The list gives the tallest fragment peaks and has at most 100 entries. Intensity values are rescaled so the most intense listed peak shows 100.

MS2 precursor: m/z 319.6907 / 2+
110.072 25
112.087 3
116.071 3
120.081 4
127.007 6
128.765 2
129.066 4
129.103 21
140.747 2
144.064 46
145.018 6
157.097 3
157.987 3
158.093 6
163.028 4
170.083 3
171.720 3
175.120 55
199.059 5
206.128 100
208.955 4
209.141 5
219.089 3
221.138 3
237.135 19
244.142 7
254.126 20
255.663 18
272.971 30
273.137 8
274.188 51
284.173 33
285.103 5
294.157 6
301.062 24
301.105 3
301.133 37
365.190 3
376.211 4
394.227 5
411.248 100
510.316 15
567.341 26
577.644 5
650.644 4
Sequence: AGVHVR (high)
Formula: C27H47N11O7; Calculated mass: 637.3660 Da; Error: +1.3 ppm; Share of listed intensity explained: 54%; Measured neutral mass: 637.367 Da; Order not shown by the fragments: none
Peak assignments:
175.120: y(1)
274.188: y(2)
411.248: y(3)
510.316: y(4)
255.663: y(4)++
567.341: y(5)
284.173: y(5)++
129.066: b(2)
365.190: b(4)
158.093: y(1)-NH3
394.227: y(3)-NH3
129.103: internal GV-CO
157.097: internal GV
209.141: internal VH-CO
237.135: internal VH
294.157: internal GVH
110.072: imm H
112.087: imm R-NH3

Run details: The sample was taken from Homo sapiens. Proteins were proteolysed with trypsin. Fragmentation technique: HCD.